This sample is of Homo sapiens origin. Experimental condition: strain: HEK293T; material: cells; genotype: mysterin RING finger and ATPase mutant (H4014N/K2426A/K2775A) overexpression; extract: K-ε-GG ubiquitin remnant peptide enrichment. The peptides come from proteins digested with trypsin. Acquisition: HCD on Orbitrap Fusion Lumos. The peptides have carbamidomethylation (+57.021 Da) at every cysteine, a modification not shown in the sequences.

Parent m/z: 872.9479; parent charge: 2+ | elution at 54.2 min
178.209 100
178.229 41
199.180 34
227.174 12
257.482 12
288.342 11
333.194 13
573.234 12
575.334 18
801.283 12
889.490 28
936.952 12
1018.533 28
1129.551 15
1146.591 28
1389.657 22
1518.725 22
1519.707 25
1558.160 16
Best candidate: IIEDQQESLNK[+114.0429]WK (confidence 0.98)
PTMs: a diglycine remnant of ubiquitin on K11 | Formula: C76H121N21O26 | Precursor mass error: +1.2 ppm | Explained intensity: 48% | Bonds covered: 7 of 12 | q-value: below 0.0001 | From protein: Lupus La protein (SSB, P05455) | Organism: Homo sapiens
Peak labels: a2 at 199.18 | b2 at 227.17 | y2 at 333.19 | y3 at 575.33 | y6 at 889.49 | y7 at 1018.53 | y8-NH3 at 1129.55 | y8 at 1146.59 | y10 at 1389.66 | y11 at 1518.73